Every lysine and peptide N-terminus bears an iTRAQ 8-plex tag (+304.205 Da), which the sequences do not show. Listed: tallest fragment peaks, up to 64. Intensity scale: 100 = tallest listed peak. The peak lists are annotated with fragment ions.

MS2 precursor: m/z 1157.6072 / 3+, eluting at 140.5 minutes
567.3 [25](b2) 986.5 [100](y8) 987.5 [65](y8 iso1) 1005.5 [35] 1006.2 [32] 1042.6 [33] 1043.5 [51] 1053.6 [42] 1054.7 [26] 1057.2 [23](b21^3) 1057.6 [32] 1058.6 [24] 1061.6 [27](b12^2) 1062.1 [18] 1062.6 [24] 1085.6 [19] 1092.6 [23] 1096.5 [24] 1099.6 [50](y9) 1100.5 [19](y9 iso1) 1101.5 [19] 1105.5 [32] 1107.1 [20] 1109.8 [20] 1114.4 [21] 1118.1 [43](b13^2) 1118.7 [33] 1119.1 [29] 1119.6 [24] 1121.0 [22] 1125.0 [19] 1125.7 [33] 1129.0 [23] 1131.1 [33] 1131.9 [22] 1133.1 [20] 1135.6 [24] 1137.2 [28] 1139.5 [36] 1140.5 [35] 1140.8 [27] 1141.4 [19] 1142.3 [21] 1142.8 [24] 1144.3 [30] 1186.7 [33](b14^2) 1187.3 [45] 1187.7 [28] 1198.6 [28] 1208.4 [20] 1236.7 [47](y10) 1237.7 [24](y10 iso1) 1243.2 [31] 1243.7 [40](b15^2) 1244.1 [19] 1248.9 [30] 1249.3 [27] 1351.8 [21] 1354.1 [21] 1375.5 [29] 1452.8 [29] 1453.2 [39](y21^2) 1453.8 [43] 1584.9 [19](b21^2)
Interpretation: FN(+0.98)KEQQNAFYEILHLPNLTEEQR
Chance of being right: 75%
Not ruled out: something else, 25%

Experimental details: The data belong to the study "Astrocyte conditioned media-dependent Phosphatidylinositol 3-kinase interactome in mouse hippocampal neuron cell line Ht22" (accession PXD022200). The sample derives from Mus musculus. The sample: strain: Ht22; material: cells; extract: PI3K p85 immunoprecipitate; mixed channels: astrocyte conditioned media x3, cell-free media x3, blocking-peptide negative control. Digestion enzyme: trypsin. Run on Orbitrap Fusion, fragmented with CID. MS2 resolution: low (0.5 m/z tolerance).